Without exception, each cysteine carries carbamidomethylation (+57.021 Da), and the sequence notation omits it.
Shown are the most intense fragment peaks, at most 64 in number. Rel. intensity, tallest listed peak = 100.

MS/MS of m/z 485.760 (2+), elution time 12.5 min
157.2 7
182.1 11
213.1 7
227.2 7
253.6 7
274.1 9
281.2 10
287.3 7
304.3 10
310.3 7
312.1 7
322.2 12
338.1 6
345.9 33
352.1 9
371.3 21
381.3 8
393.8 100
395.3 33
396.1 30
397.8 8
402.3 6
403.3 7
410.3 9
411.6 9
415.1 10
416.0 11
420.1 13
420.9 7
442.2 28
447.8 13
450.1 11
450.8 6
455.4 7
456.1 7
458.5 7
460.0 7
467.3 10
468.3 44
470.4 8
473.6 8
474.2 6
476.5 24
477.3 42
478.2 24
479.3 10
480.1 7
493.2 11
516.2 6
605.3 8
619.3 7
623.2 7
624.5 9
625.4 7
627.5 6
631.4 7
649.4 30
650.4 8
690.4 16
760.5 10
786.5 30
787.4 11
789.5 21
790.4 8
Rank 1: ALHRPDVY, 0.99
Bond coverage: 5 of 7; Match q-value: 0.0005; Precursor neutral mass: 969.505 Da; Peptide ends: one end was not made by the enzyme; Residues whose order the peaks leave open: A1-L2, P5-D6
Fragment annotation: 182.1: y1, 281.2: y2, 493.2: y4, 649.4: y5, 786.5: y6, 393.8: y6 2+, 322.2: b3, 690.4: b6, 345.9: b6 2+, 789.5: b7, 395.3: b7 2+, 631.4: y5-H2O, 304.3: b3-H2O, 157.2: a2, 650.4: y5 13C, 787.4: y6 13C, 790.4: b7 13C

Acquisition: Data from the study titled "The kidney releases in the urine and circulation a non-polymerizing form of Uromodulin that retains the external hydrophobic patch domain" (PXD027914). The sample comes from Homo sapiens. Experimental condition: method: Orbitrap Fusion Lumos, chymotrypsin digest, CID. Cleavage enzyme: chymotrypsin. The fragmentation method was CID. Fragment m/z values are accurate only to about 0.5.